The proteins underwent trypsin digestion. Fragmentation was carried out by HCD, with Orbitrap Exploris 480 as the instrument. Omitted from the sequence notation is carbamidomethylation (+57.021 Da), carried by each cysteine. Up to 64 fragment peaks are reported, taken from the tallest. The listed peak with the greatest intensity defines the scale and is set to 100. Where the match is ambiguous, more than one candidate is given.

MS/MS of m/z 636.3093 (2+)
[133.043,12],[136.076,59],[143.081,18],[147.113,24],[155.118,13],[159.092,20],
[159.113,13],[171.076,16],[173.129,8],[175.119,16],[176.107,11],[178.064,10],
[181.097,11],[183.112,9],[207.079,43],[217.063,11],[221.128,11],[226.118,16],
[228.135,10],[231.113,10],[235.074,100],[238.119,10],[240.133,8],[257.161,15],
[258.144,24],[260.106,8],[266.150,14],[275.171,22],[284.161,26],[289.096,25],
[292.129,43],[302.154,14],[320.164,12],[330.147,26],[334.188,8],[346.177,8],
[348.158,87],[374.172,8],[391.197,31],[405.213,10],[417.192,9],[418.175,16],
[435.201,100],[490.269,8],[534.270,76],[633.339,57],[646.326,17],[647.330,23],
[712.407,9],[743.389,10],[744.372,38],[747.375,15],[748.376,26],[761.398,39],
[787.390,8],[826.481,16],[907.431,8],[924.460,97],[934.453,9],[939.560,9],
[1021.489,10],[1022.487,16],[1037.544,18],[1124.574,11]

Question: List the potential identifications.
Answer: {"M[Oxidation]SIYQVVCQK": "very strong, 99%"}

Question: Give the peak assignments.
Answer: Imm-C(cam) at 133.043, Imm-Y at 136.076, y1 at 147.113, b2-CH4SO at 171.076, a2 at 207.079, b2-H2O at 217.063, internal QV at 228.135, b2 at 235.074, y2-H2O at 257.161, y2-NH3 at 258.144, internal VC at 260.106, y2 at 275.171, b3-CH4SO at 284.161, internal CQ at 289.096, internal YQ at 292.129, a3 at 320.164, b3-H2O at 330.147, b3 at 348.158, internal YQV at 391.197, internal IYQ at 405.213, y3-H2O at 417.192, y3-NH3 at 418.175, y3 at 435.201, internal YQVV at 490.269, y4 at 534.270, y5 at 633.339, y6-NH3 at 744.372, y6 at 761.398, y7-NH3 at 907.431, y7 at 924.460, y8 at 1037.544, y9 at 1124.574

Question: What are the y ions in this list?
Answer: y1, y2, y3, y4, y5, y6, y7, y8 and y9.